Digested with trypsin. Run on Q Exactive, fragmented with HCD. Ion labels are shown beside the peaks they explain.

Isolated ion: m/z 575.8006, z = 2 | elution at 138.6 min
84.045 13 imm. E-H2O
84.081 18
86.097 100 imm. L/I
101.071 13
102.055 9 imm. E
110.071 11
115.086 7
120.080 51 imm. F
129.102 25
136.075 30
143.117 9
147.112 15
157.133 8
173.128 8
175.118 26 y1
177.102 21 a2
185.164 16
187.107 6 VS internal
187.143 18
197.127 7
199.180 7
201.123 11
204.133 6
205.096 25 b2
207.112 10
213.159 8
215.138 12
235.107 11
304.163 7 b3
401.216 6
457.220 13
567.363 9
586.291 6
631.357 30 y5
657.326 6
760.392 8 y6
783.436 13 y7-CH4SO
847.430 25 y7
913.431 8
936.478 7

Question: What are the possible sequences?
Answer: GFVSEPLM[+15.9949]VR - 99%